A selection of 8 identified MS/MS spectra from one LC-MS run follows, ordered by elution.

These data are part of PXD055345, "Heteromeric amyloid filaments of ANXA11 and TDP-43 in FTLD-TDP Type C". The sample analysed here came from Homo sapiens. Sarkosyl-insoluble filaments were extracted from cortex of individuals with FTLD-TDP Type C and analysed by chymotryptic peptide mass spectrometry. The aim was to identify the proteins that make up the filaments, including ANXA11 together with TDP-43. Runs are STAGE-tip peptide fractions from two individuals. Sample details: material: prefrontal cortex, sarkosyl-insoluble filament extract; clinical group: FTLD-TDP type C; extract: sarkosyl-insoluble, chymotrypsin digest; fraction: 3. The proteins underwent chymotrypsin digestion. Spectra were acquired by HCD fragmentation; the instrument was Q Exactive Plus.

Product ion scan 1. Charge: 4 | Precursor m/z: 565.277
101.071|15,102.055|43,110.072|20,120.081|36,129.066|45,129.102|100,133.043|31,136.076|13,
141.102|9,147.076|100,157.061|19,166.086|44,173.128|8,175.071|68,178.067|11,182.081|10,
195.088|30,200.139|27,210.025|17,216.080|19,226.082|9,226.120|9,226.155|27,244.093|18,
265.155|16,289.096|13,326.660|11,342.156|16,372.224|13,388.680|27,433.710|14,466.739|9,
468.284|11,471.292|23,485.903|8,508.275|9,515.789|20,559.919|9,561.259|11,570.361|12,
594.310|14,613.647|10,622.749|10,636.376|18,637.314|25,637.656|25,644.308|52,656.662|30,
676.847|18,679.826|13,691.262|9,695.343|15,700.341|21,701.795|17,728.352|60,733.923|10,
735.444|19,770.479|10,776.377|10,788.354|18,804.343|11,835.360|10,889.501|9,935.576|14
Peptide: SSSSPKC(cam)TAC(cam)QESIVKDKVF - secure, 99%
Calculated mass: 2257.0719 Da
Cleavages seen: 10 of 19
Species: Homo sapiens
Neutral mass: 2257.079 Da
Peak assignments:
101.071|15 Imm-Q,102.055|43 Imm-E,110.072|20 ?,120.081|36 Imm-F,129.066|45 ?,129.102|100 ?,133.043|31 Imm-C(cam),136.076|13 ?,
141.102|9 ?,147.076|100 a2,157.061|19 b2-H2O,166.086|44 y1,173.128|8 ?,175.071|68 b2,178.067|11 ?,182.081|10 ?,
195.088|30 ?,200.139|27 ?,210.025|17 ?,216.080|19 ?,226.082|9 ?,226.120|9 ?,226.155|27 ?,244.093|18 b3-H2O,
265.155|16 y2,289.096|13 ?,326.660|11 ?,342.156|16 ?,372.224|13 internal KDK,388.680|27 ?,433.710|14 ?,466.739|9 ?,
468.284|11 y8++,471.292|23 internal VKDK,485.903|8 ?,508.275|9 y4,515.789|20 ?,559.919|9 ?,561.259|11 ?,570.361|12 ?,
594.310|14 ?,613.647|10 ?,622.749|10 ?,636.376|18 y5,637.314|25 y16+++,637.656|25 ?,644.308|52 ?,656.662|30 ?,
676.847|18 y11++,679.826|13 ?,691.262|9 ?,695.343|15 y18+++,700.341|21 ?,701.795|17 ?,728.352|60 ?,733.923|10 ?,
735.444|19 y6,770.479|10 ?,776.377|10 ?,788.354|18 ?,804.343|11 ?,835.360|10 b8,889.501|9 ?,935.576|14 ?

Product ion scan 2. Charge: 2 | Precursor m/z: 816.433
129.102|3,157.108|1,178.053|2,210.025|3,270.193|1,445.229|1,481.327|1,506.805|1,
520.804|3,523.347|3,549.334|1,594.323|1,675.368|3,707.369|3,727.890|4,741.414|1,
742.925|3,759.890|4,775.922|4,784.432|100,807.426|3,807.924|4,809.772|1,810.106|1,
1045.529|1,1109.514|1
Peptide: RLPRPPPPEM(ox)PESL - probable, 90%
Calculated mass: 1630.8501 Da
Cleavages seen: 5 of 13
Species: Homo sapiens
Neutral mass: 1630.851 Da
Peak assignments:
129.102|3 ?,157.108|1 ?,178.053|2 ?,210.025|3 ?,270.193|1 b2,445.229|1 y4,481.327|1 ?,506.805|1 ?,
520.804|3 b9++,523.347|3 b4,549.334|1 ?,594.323|1 b10++,675.368|3 ?,707.369|3 b12++,727.890|4 ?,741.414|1 ?,
742.925|3 ?,759.890|4 ?,775.922|4 ?,784.432|100 precursor-CH4SO++,807.426|3 precursor-H2O++,807.924|4 precursor-NH3++,809.772|1 ?,810.106|1 ?,
1045.529|1 ?,1109.514|1 y10

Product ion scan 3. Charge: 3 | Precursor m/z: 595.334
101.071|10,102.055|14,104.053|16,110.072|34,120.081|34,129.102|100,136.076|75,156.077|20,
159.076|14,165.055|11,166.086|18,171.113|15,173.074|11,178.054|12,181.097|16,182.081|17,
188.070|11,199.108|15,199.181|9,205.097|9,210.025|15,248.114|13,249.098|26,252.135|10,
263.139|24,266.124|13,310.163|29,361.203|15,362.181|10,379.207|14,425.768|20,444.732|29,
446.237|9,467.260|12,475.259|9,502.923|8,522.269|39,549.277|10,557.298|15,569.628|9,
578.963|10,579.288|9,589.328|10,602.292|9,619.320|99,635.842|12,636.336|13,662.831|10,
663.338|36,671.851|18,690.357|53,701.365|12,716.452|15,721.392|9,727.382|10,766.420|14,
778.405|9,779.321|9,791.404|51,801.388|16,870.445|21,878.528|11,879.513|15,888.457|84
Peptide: QHIKIIYPTAPPRSY - secure, 99%
Calculated mass: 1782.9781 Da
Cleavages seen: 8 of 14
Species: Homo sapiens
Neutral mass: 1782.980 Da
Peak assignments:
101.071|10 a1,102.055|14 ?,104.053|16 ?,110.072|34 Imm-H,120.081|34 ?,129.102|100 ?,136.076|75 Imm-Y,156.077|20 ?,
159.076|14 ?,165.055|11 ?,166.086|18 ?,171.113|15 internal PT-CO,173.074|11 ?,178.054|12 ?,181.097|16 internal PT-H2O,182.081|17 y1,
188.070|11 ?,199.108|15 internal PT,199.181|9 ?,205.097|9 ?,210.025|15 ?,248.114|13 b2-H2O,249.098|26 b2-NH3,252.135|10 ?,
263.139|24 ?,266.124|13 b2,310.163|29 y5++,361.203|15 ?,362.181|10 b3-NH3,379.207|14 b3,425.768|20 ?,444.732|29 y8++,
446.237|9 ?,467.260|12 ?,475.259|9 ?,502.923|8 ?,522.269|39 y4,549.277|10 ?,557.298|15 ?,569.628|9 ?,
578.963|10 ?,579.288|9 ?,589.328|10 precursor-H2O+++,602.292|9 y5-NH3,619.320|99 y5,635.842|12 ?,636.336|13 ?,662.831|10 ?,
663.338|36 ?,671.851|18 ?,690.357|53 y6,701.365|12 ?,716.452|15 b6-NH3,721.392|9 ?,727.382|10 ?,766.420|14 ?,
778.405|9 ?,779.321|9 ?,791.404|51 y7,801.388|16 ?,870.445|21 y8-H2O,878.528|11 b7-H2O,879.513|15 b7-NH3,888.457|84 y8

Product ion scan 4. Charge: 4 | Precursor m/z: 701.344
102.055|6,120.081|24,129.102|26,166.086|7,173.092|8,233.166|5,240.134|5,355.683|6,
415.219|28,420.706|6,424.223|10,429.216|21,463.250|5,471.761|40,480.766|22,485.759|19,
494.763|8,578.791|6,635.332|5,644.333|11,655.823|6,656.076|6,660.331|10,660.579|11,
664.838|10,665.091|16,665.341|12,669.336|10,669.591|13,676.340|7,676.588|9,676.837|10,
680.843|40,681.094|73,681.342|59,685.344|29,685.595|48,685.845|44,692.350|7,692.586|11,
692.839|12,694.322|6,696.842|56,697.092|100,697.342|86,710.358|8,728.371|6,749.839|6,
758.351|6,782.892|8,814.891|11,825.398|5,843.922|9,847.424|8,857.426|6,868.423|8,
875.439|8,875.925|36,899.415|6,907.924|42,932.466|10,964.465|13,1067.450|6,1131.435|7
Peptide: EAKRNEFLGELQKKEEEM(ox)RQM(ox)F - probable, 90%
Calculated mass: 2801.3476 Da
Cleavages seen: 9 of 21
Neutral mass: 2801.347 Da
Peak assignments:
102.055|6 a1,120.081|24 Imm-F,129.102|26 ?,166.086|7 y1,173.092|8 a2,233.166|5 ?,240.134|5 ?,355.683|6 b6-H2O++,
415.219|28 ?,420.706|6 ?,424.223|10 ?,429.216|21 b7-H2O++,463.250|5 ?,471.761|40 ?,480.766|22 ?,485.759|19 b8-H2O++,
494.763|8 b8++,578.791|6 b10-H2O++,635.332|5 b11-H2O++,644.333|11 b11++,655.823|6 ?,656.076|6 ?,660.331|10 ?,660.579|11 ?,
664.838|10 ?,665.091|16 ?,665.341|12 ?,669.336|10 ?,669.591|13 ?,676.340|7 ?,676.588|9 ?,676.837|10 ?,
680.843|40 ?,681.094|73 ?,681.342|59 ?,685.344|29 precursor-CH4SO++++,685.595|48 precursor-CH4SO++++ M+1,685.845|44 precursor-CH4SO++++ M+2,692.350|7 ?,692.586|11 ?,
692.839|12 ?,694.322|6 y10++,696.842|56 precursor-H2O++++,697.092|100 precursor-NH3++++,697.342|86 precursor-NH3++++ M+1,710.358|8 b6-H2O,728.371|6 b6,749.839|6 y11-NH3++,
758.351|6 y11++,782.892|8 y12-CH4SO++,814.891|11 y12++,825.398|5 y19+++,843.922|9 ?,847.424|8 ?,857.426|6 b7-H2O,868.423|8 ?,
875.439|8 b7,875.925|36 y14-CH4SO++,899.415|6 y14-NH3++,907.924|42 y14++,932.466|10 y15-CH4SO++,964.465|13 y15++,1067.450|6 y8-CH4SO,1131.435|7 y8

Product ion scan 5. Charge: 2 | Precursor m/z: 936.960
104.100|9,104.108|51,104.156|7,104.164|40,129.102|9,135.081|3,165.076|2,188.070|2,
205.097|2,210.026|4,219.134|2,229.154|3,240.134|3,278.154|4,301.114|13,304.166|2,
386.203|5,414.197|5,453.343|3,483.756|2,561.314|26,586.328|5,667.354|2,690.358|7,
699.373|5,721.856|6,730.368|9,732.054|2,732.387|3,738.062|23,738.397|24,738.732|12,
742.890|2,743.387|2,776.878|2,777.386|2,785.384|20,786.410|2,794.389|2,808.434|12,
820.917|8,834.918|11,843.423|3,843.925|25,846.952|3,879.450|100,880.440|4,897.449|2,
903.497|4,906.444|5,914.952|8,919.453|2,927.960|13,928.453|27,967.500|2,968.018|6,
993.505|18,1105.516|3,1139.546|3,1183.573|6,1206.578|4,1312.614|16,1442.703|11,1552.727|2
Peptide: DAGGIPRTAQSEETRVW - secure, 99%
Calculated mass: 1871.9126 Da
Cleavages seen: 11 of 16
Species: Homo sapiens
Neutral mass: 1871.905 Da
Peak assignments:
104.100|9 ?,104.108|51 ?,104.156|7 ?,104.164|40 ?,129.102|9 ?,135.081|3 ?,165.076|2 ?,188.070|2 ?,
205.097|2 y1,210.026|4 ?,219.134|2 ?,229.154|3 ?,240.134|3 ?,278.154|4 ?,301.114|13 b4,304.166|2 y2,
386.203|5 a5,414.197|5 b5,453.343|3 ?,483.756|2 ?,561.314|26 y4,586.328|5 ?,667.354|2 b7,690.358|7 y5,
699.373|5 ?,721.856|6 y12-NH3++,730.368|9 y12++,732.054|2 ?,732.387|3 ?,738.062|23 ?,738.397|24 ?,738.732|12 ?,
742.890|2 ?,743.387|2 ?,776.878|2 b15-NH3++,777.386|2 b15-NH3++ M+1,785.384|20 b15++,786.410|2 ?,794.389|2 ?,808.434|12 ?,
820.917|8 ?,834.918|11 b16++,843.423|3 ?,843.925|25 y15++,846.952|3 ?,879.450|100 y16++,880.440|4 ?,897.449|2 ?,
903.497|4 ?,906.444|5 ?,914.952|8 ?,919.453|2 ?,927.960|13 precursor-H2O++,928.453|27 precursor-NH3++,967.500|2 b10,968.018|6 ?,
993.505|18 ?,1105.516|3 y9,1139.546|3 ?,1183.573|6 b12,1206.578|4 y10,1312.614|16 b13,1442.703|11 y12-NH3,1552.727|2 b15-NH3

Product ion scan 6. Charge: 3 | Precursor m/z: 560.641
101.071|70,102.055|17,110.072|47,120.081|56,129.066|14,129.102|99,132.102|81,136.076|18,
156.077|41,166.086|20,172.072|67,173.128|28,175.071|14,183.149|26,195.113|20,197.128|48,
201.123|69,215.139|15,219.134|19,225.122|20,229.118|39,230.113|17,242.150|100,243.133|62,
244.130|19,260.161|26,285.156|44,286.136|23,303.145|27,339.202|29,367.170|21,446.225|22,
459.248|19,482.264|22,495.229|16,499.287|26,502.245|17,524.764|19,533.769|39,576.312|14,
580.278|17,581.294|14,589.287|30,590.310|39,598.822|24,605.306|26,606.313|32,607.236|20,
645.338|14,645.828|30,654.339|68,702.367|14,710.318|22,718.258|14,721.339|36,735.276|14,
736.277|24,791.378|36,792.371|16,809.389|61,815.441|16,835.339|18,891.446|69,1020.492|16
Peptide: TQHQNTVKELQIQL - secure, 99%
Calculated mass: 1678.9002 Da
Cleavages seen: 10 of 13
Species: Homo sapiens
Neutral mass: 1678.901 Da
Peak assignments:
101.071|70 Imm-Q,102.055|17 Imm-E,110.072|47 Imm-H,120.081|56 ?,129.066|14 ?,129.102|99 ?,132.102|81 y1,136.076|18 ?,
156.077|41 ?,166.086|20 ?,172.072|67 ?,173.128|28 ?,175.071|14 ?,183.149|26 ?,195.113|20 ?,197.128|48 ?,
201.123|69 ?,215.139|15 ?,219.134|19 ?,225.122|20 ?,229.118|39 ?,230.113|17 b2,242.150|100 y2-H2O,243.133|62 y2-NH3,
244.130|19 ?,260.161|26 y2,285.156|44 ?,286.136|23 ?,303.145|27 ?,339.202|29 ?,367.170|21 b3,446.225|22 ?,
459.248|19 ?,482.264|22 ?,495.229|16 b4,499.287|26 internal KELQ,502.245|17 ?,524.764|19 b9-H2O++,533.769|39 b9++,576.312|14 ?,
580.278|17 ?,581.294|14 b10-H2O++,589.287|30 ?,590.310|39 b10++,598.822|24 ?,605.306|26 ?,606.313|32 ?,607.236|20 ?,
645.338|14 b11-H2O++,645.828|30 b11-NH3++,654.339|68 b11++,702.367|14 b12-NH3++,710.318|22 b6,718.258|14 ?,721.339|36 ?,735.276|14 ?,
736.277|24 ?,791.378|36 b7-H2O,792.371|16 b7-NH3,809.389|61 b7,815.441|16 ?,835.339|18 ?,891.446|69 ?,1020.492|16 ?

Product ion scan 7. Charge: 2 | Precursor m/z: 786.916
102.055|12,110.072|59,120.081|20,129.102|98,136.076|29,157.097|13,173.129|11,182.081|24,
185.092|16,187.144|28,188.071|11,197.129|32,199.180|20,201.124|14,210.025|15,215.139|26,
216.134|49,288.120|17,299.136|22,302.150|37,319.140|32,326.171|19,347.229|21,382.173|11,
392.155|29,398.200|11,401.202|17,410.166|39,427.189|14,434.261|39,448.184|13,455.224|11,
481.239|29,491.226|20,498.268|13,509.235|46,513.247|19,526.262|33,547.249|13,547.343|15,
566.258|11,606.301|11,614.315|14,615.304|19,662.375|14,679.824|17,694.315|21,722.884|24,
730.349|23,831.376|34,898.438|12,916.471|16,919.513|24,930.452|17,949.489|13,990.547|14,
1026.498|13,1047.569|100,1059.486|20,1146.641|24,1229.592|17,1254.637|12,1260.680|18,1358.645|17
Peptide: AGPSNVGAGSLDISKSL - secure, 99%
Calculated mass: 1571.8155 Da
Cleavages seen: 10 of 16
Species: Homo sapiens
Neutral mass: 1571.817 Da
Peak assignments:
102.055|12 ?,110.072|59 ?,120.081|20 ?,129.102|98 ?,136.076|29 ?,157.097|13 ?,173.129|11 ?,182.081|24 ?,
185.092|16 ?,187.144|28 ?,188.071|11 ?,197.129|32 ?,199.180|20 ?,201.124|14 y2-H2O,210.025|15 ?,215.139|26 ?,
216.134|49 ?,288.120|17 ?,299.136|22 internal PSN,302.150|37 ?,319.140|32 ?,326.171|19 ?,347.229|21 y3,382.173|11 ?,
392.155|29 ?,398.200|11 internal PSNV,401.202|17 ?,410.166|39 b5-NH3,427.189|14 b5,434.261|39 y4,448.184|13 ?,455.224|11 internal PSNVG,
481.239|29 ?,491.226|20 ?,498.268|13 a6,509.235|46 b6-NH3,513.247|19 ?,526.262|33 b6,547.249|13 ?,547.343|15 y5,
566.258|11 b7-NH3,606.301|11 ?,614.315|14 ?,615.304|19 ?,662.375|14 y6,679.824|17 ?,694.315|21 b9-NH3,722.884|24 y15++,
730.349|23 ?,831.376|34 ?,898.438|12 ?,916.471|16 ?,919.513|24 y9,930.452|17 ?,949.489|13 ?,990.547|14 y10,
1026.498|13 b12,1047.569|100 y11,1059.486|20 ?,1146.641|24 y12,1229.592|17 ?,1254.637|12 ?,1260.680|18 y13,1358.645|17 ?

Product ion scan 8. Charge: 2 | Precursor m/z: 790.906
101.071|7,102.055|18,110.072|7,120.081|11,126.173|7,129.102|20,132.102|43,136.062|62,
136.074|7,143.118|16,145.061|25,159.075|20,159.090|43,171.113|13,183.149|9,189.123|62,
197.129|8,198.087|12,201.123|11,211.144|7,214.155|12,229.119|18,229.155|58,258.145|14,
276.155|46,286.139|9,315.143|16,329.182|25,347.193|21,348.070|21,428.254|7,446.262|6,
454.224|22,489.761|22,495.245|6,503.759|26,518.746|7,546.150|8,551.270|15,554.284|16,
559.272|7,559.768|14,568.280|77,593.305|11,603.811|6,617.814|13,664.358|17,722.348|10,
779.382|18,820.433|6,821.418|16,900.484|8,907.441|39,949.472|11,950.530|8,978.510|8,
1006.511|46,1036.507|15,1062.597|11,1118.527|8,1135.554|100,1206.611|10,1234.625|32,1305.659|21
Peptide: WQVHLDQVEVASGL - secure, 99%
Calculated mass: 1579.7995 Da
Cleavages seen: 11 of 13
Species: Homo sapiens
Neutral mass: 1579.797 Da
Peak assignments:
101.071|7 Imm-Q,102.055|18 Imm-E,110.072|7 Imm-H,120.081|11 ?,126.173|7 ?,129.102|20 ?,132.102|43 y1,136.062|62 ?,
136.074|7 ?,143.118|16 ?,145.061|25 internal SG,159.075|20 internal AS,159.090|43 Imm-W,171.113|13 y2-H2O,183.149|9 ?,189.123|62 y2,
197.129|8 ?,198.087|12 ?,201.123|11 internal LD-CO,211.144|7 ?,214.155|12 ?,229.119|18 internal LD,229.155|58 ?,258.145|14 y3-H2O,
276.155|46 y3,286.139|9 ?,315.143|16 b2,329.182|25 y4-H2O,347.193|21 y4,348.070|21 ?,428.254|7 y5-H2O,446.262|6 y5,
454.224|22 b7++,489.761|22 ?,495.245|6 b8-NH3++,503.759|26 b8++,518.746|7 ?,546.150|8 ?,551.270|15 b4,554.284|16 ?,
559.272|7 b9-H2O++,559.768|14 b9-NH3++,568.280|77 b9++,593.305|11 ?,603.811|6 ?,617.814|13 b10++,664.358|17 b5,722.348|10 ?,
779.382|18 b6,820.433|6 ?,821.418|16 ?,900.484|8 ?,907.441|39 b7,949.472|11 ?,950.530|8 ?,978.510|8 a8,
1006.511|46 b8,1036.507|15 ?,1062.597|11 ?,1118.527|8 b9-NH3,1135.554|100 b9,1206.611|10 ?,1234.625|32 b10,1305.659|21 b11